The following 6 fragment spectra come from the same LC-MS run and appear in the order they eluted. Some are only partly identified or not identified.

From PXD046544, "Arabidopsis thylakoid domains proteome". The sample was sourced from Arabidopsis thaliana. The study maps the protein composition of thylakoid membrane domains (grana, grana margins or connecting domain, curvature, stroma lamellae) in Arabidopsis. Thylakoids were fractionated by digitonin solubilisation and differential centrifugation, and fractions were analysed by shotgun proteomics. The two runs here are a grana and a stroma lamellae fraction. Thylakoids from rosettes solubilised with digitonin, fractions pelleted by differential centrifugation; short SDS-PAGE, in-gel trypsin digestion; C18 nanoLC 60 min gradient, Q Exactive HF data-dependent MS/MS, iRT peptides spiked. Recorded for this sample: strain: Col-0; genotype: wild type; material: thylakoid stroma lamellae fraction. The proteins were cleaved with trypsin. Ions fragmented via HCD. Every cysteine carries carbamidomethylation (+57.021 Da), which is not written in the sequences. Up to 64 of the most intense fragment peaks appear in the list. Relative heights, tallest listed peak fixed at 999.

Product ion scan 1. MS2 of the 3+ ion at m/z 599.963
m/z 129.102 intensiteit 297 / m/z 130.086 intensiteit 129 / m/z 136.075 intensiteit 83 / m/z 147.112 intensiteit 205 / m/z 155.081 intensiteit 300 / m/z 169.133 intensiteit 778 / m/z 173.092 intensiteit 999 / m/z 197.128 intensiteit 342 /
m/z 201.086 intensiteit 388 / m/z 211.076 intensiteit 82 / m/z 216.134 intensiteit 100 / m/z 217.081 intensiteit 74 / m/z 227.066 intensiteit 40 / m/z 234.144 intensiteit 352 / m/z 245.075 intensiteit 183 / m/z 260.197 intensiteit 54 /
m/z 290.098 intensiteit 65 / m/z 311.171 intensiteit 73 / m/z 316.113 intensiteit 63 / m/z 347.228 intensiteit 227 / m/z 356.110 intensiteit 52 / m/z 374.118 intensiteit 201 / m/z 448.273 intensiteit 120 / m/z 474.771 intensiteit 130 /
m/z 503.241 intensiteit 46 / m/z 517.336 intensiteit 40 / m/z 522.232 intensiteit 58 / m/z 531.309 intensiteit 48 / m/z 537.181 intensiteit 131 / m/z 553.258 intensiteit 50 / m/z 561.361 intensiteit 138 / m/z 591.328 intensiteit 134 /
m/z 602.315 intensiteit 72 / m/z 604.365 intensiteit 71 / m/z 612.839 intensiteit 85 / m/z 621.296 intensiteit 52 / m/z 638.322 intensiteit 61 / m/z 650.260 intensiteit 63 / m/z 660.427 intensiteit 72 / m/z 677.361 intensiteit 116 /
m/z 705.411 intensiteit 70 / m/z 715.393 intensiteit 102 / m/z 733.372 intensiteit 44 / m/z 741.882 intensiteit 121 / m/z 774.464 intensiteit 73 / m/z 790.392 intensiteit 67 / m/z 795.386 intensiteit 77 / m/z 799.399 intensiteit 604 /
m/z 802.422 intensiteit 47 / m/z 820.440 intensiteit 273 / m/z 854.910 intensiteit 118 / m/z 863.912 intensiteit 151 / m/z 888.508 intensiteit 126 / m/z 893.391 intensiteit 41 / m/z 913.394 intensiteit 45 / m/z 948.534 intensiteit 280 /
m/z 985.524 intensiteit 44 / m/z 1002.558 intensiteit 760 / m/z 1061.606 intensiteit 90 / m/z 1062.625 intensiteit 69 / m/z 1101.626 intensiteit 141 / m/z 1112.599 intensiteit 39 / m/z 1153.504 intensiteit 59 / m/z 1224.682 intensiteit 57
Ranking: no reliable match
Observed mass: 1796.867 Da

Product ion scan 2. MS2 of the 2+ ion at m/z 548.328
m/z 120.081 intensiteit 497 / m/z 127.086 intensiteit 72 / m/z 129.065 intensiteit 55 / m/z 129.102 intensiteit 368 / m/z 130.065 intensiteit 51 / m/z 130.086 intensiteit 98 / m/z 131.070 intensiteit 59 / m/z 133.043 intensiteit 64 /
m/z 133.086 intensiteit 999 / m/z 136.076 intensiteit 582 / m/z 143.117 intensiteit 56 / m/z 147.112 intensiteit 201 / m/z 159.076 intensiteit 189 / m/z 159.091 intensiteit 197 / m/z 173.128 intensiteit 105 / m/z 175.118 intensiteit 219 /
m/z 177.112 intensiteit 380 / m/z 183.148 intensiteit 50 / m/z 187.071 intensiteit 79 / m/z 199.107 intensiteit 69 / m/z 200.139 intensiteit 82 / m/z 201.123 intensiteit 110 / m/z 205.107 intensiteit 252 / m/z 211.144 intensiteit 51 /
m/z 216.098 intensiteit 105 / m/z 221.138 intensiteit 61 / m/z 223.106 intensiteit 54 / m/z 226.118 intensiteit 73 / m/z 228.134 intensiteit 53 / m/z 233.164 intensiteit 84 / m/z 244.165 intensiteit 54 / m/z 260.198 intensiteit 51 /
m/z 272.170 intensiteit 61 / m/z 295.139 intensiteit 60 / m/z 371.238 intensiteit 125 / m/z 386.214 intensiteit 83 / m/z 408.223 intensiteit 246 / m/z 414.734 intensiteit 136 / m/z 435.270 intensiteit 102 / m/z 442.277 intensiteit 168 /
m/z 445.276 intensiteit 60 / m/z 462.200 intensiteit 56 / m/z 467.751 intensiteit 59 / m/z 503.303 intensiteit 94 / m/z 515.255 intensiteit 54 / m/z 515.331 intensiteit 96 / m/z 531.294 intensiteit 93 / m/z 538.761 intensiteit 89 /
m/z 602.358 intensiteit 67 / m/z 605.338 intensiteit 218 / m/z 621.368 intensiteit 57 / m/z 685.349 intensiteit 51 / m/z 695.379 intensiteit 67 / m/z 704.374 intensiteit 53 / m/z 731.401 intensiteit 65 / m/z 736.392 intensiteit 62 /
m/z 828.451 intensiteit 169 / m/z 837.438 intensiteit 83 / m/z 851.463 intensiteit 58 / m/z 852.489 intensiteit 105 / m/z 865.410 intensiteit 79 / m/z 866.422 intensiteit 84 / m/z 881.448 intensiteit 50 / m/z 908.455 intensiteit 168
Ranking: unidentified
Observed mass: 1094.641 Da

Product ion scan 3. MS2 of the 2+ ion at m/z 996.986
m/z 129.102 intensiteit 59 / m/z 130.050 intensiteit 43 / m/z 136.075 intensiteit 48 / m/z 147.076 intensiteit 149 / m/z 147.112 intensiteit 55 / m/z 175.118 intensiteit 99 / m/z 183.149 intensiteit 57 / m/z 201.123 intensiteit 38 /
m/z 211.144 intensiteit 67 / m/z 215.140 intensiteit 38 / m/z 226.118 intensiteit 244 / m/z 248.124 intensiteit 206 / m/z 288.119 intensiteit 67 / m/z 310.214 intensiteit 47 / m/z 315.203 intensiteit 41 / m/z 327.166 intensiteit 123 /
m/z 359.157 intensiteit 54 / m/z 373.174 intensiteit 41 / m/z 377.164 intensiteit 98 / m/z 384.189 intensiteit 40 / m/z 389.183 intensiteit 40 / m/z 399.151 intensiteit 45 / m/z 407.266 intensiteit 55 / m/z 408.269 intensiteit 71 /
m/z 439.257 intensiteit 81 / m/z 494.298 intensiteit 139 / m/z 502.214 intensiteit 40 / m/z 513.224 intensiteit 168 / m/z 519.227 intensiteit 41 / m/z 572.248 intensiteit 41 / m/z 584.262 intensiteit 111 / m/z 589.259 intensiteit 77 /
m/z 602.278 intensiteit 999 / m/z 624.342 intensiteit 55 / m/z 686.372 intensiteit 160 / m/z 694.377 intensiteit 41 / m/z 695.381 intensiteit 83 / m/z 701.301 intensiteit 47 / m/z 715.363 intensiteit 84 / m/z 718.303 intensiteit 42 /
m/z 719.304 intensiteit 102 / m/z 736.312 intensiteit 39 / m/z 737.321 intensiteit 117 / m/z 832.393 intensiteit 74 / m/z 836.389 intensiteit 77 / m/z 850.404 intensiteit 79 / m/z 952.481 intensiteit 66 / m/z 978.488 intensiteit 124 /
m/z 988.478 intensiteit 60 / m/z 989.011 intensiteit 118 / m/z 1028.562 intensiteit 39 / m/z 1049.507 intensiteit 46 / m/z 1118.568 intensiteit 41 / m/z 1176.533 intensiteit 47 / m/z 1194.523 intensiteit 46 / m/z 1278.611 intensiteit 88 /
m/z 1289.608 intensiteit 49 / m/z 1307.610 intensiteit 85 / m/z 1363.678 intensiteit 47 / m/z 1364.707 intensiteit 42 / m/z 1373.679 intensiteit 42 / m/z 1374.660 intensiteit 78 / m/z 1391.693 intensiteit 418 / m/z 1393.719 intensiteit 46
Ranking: {"KDYGSWVSNQLIPQTGEA": 0.90}
Protein match: Cytochrome c oxidase subunit 2 (COX2, P93285) | Observed mass: 1991.957 Da
Peak labels:
m/z 129.102 intensiteit 59 <n/a> / m/z 130.050 intensiteit 43 <n/a> / m/z 136.075 intensiteit 48 <imm Y> / m/z 147.076 intensiteit 149 <n/a> / m/z 147.112 intensiteit 55 <n/a> / m/z 175.118 intensiteit 99 <n/a> / m/z 183.149 intensiteit 57 <internal IP-CO> / m/z 201.123 intensiteit 38 <n/a> /
m/z 211.144 intensiteit 67 <internal IP> / m/z 215.140 intensiteit 38 <n/a> / m/z 226.118 intensiteit 244 <b2-H2O> / m/z 248.124 intensiteit 206 <n/a> / m/z 288.119 intensiteit 67 <internal TGE> / m/z 310.214 intensiteit 47 <n/a> / m/z 315.203 intensiteit 41 <n/a> / m/z 327.166 intensiteit 123 <internal PQT> /
m/z 359.157 intensiteit 54 <y4-H2O> / m/z 373.174 intensiteit 41 <n/a> / m/z 377.164 intensiteit 98 <y4> / m/z 384.189 intensiteit 40 <internal PQTG> / m/z 389.183 intensiteit 40 <b3-H2O> / m/z 399.151 intensiteit 45 <n/a> / m/z 407.266 intensiteit 55 <n/a> / m/z 408.269 intensiteit 71 <n/a> /
m/z 439.257 intensiteit 81 <n/a> / m/z 494.298 intensiteit 139 <n/a> / m/z 502.214 intensiteit 40 <n/a> / m/z 513.224 intensiteit 168 <n/a> / m/z 519.227 intensiteit 41 <n/a> / m/z 572.248 intensiteit 41 <n/a> / m/z 584.262 intensiteit 111 <y6-H2O> / m/z 589.259 intensiteit 77 <n/a> /
m/z 602.278 intensiteit 999 <y6> / m/z 624.342 intensiteit 55 <n/a> / m/z 686.372 intensiteit 160 <n/a> / m/z 694.377 intensiteit 41 <n/a> / m/z 695.381 intensiteit 83 <n/a> / m/z 701.301 intensiteit 47 <n/a> / m/z 715.363 intensiteit 84 <y7> / m/z 718.303 intensiteit 42 <n/a> /
m/z 719.304 intensiteit 102 <b6-H2O> / m/z 736.312 intensiteit 39 <n/a> / m/z 737.321 intensiteit 117 <b6> / m/z 832.393 intensiteit 74 <n/a> / m/z 836.389 intensiteit 77 <b7> / m/z 850.404 intensiteit 79 <n/a> / m/z 952.481 intensiteit 66 <b17^2> / m/z 978.488 intensiteit 124 <n/a> /
m/z 988.478 intensiteit 60 <prec-NH3^2> / m/z 989.011 intensiteit 118 <n/a> / m/z 1028.562 intensiteit 39 <n/a> / m/z 1049.507 intensiteit 46 <n/a> / m/z 1118.568 intensiteit 41 <n/a> / m/z 1176.533 intensiteit 47 <n/a> / m/z 1194.523 intensiteit 46 <n/a> / m/z 1278.611 intensiteit 88 <b11> /
m/z 1289.608 intensiteit 49 <n/a> / m/z 1307.610 intensiteit 85 <n/a> / m/z 1363.678 intensiteit 47 <n/a> / m/z 1364.707 intensiteit 42 <n/a> / m/z 1373.679 intensiteit 42 <b12-H2O> / m/z 1374.660 intensiteit 78 <b12-NH3> / m/z 1391.693 intensiteit 418 <b12> / m/z 1393.719 intensiteit 46 <n/a>

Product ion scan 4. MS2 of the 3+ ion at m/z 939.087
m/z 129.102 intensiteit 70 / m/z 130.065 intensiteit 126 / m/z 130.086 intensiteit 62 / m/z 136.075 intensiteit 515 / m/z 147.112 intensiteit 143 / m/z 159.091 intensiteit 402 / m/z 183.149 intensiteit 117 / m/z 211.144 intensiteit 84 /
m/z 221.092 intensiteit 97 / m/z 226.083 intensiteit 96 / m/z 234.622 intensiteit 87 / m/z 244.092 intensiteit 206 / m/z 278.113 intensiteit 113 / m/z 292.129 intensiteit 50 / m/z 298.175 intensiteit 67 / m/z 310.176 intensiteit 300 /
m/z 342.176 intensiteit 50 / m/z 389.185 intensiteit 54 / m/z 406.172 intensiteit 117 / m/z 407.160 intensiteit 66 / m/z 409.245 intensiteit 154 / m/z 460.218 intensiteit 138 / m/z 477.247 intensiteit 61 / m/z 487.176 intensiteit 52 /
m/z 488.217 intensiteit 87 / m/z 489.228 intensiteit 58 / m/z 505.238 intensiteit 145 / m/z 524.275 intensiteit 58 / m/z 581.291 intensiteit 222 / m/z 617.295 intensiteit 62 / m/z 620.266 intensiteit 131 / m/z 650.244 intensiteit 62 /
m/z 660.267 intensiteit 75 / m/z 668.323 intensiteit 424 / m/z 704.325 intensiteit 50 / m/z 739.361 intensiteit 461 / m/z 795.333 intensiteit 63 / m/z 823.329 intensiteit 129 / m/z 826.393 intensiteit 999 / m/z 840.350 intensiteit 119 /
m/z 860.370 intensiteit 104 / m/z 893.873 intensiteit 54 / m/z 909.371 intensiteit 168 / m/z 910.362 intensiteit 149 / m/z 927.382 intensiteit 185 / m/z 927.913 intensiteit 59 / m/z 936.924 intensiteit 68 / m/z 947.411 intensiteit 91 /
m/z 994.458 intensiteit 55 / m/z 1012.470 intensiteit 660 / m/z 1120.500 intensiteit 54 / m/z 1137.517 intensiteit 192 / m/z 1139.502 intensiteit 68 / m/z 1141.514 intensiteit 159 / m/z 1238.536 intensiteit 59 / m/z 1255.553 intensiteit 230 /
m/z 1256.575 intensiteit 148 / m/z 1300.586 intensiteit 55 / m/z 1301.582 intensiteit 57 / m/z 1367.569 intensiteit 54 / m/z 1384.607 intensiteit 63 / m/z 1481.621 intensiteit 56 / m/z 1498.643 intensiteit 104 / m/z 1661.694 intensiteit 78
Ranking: no confident match
Observed mass: 2814.239 Da

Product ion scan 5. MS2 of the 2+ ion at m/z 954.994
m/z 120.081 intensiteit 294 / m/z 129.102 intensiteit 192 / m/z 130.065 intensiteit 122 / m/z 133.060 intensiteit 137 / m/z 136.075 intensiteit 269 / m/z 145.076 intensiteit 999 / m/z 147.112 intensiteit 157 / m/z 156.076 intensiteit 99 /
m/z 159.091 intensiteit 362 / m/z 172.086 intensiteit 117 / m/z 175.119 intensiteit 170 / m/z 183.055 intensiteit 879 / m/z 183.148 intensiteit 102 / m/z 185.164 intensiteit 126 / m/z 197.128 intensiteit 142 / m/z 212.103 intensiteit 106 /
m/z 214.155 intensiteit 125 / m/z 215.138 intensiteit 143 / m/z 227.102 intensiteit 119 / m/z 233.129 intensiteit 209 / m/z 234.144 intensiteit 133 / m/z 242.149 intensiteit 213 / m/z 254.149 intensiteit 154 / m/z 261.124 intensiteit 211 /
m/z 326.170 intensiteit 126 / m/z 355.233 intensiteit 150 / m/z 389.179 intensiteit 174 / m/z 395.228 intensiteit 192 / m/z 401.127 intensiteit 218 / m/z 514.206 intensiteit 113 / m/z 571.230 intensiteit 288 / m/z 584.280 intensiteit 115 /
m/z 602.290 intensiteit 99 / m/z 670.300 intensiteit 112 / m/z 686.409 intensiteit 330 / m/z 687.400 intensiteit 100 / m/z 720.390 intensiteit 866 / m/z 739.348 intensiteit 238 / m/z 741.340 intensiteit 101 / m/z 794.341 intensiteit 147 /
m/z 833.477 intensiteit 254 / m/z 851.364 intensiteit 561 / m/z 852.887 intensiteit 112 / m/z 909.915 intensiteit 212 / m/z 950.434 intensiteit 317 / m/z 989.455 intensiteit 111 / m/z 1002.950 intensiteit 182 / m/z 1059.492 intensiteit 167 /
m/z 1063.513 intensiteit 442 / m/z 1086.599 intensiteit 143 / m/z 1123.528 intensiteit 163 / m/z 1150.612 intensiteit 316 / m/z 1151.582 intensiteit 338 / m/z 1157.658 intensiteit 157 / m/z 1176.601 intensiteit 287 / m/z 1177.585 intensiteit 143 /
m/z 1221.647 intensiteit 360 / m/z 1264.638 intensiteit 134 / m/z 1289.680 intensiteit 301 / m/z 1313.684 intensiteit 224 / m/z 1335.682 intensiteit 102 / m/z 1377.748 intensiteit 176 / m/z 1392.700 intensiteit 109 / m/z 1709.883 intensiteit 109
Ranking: {"GFAGTSVLILVGCATDTAR": 0.90}
Observed mass: 1907.973 Da
Peak labels:
m/z 120.081 intensiteit 294 <imm F> / m/z 129.102 intensiteit 192 <n/a> / m/z 130.065 intensiteit 122 <n/a> / m/z 133.060 intensiteit 137 <n/a> / m/z 136.075 intensiteit 269 <n/a> / m/z 145.076 intensiteit 999 <n/a> / m/z 147.112 intensiteit 157 <n/a> / m/z 156.076 intensiteit 99 <n/a> /
m/z 159.091 intensiteit 362 <n/a> / m/z 172.086 intensiteit 117 <n/a> / m/z 175.119 intensiteit 170 <y1> / m/z 183.055 intensiteit 879 <n/a> / m/z 183.148 intensiteit 102 <n/a> / m/z 185.164 intensiteit 126 <n/a> / m/z 197.128 intensiteit 142 <n/a> / m/z 212.103 intensiteit 106 <n/a> /
m/z 214.155 intensiteit 125 <n/a> / m/z 215.138 intensiteit 143 <n/a> / m/z 227.102 intensiteit 119 <n/a> / m/z 233.129 intensiteit 209 <n/a> / m/z 234.144 intensiteit 133 <n/a> / m/z 242.149 intensiteit 213 <n/a> / m/z 254.149 intensiteit 154 <n/a> / m/z 261.124 intensiteit 211 <n/a> /
m/z 326.170 intensiteit 126 <n/a> / m/z 355.233 intensiteit 150 <n/a> / m/z 389.179 intensiteit 174 <n/a> / m/z 395.228 intensiteit 192 <n/a> / m/z 401.127 intensiteit 218 <n/a> / m/z 514.206 intensiteit 113 <n/a> / m/z 571.230 intensiteit 288 <n/a> / m/z 584.280 intensiteit 115 <n/a> /
m/z 602.290 intensiteit 99 <b7-H2O> / m/z 670.300 intensiteit 112 <n/a> / m/z 686.409 intensiteit 330 <n/a> / m/z 687.400 intensiteit 100 <n/a> / m/z 720.390 intensiteit 866 <n/a> / m/z 739.348 intensiteit 238 <n/a> / m/z 741.340 intensiteit 101 <n/a> / m/z 794.341 intensiteit 147 <y7> /
m/z 833.477 intensiteit 254 <n/a> / m/z 851.364 intensiteit 561 <y8> / m/z 852.887 intensiteit 112 <n/a> / m/z 909.915 intensiteit 212 <n/a> / m/z 950.434 intensiteit 317 <y9> / m/z 989.455 intensiteit 111 <n/a> / m/z 1002.950 intensiteit 182 <n/a> / m/z 1059.492 intensiteit 167 <n/a> /
m/z 1063.513 intensiteit 442 <y10> / m/z 1086.599 intensiteit 143 <n/a> / m/z 1123.528 intensiteit 163 <n/a> / m/z 1150.612 intensiteit 316 <n/a> / m/z 1151.582 intensiteit 338 <n/a> / m/z 1157.658 intensiteit 157 <n/a> / m/z 1176.601 intensiteit 287 <y11> / m/z 1177.585 intensiteit 143 <n/a> /
m/z 1221.647 intensiteit 360 <n/a> / m/z 1264.638 intensiteit 134 <n/a> / m/z 1289.680 intensiteit 301 <y12> / m/z 1313.684 intensiteit 224 <n/a> / m/z 1335.682 intensiteit 102 <n/a> / m/z 1377.748 intensiteit 176 <n/a> / m/z 1392.700 intensiteit 109 <n/a> / m/z 1709.883 intensiteit 109 <n/a>

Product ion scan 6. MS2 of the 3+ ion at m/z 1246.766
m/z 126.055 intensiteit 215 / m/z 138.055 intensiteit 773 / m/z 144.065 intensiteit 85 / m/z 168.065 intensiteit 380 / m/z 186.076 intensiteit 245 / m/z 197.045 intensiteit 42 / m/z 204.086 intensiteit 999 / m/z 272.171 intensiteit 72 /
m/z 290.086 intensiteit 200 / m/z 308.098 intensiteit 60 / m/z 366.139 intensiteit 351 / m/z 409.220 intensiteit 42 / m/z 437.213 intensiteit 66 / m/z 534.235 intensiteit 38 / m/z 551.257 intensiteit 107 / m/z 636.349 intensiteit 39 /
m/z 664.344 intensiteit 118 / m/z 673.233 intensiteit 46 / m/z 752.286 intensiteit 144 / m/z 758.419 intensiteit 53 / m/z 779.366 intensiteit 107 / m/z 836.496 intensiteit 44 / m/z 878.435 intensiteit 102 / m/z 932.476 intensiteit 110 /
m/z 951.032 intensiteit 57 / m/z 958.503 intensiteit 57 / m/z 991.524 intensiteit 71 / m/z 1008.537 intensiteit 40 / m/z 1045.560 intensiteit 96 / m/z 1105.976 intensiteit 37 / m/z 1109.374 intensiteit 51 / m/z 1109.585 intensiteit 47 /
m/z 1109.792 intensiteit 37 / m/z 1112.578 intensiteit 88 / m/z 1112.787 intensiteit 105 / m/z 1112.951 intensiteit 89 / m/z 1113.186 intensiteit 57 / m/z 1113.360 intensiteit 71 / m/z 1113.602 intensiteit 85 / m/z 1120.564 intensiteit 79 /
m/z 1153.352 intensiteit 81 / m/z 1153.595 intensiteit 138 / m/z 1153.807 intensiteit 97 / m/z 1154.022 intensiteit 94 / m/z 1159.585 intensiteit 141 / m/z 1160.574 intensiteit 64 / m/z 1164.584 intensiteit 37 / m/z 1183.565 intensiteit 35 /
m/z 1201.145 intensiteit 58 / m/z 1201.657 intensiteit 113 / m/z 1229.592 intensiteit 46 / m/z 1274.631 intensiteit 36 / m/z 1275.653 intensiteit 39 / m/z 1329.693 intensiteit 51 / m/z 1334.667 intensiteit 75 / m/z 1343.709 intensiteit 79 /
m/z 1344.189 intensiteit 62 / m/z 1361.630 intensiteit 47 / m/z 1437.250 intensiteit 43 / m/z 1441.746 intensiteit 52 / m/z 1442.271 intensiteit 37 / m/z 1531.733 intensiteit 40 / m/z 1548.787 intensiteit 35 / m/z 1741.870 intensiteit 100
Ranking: no peptide assigned
Observed mass: 3737.276 Da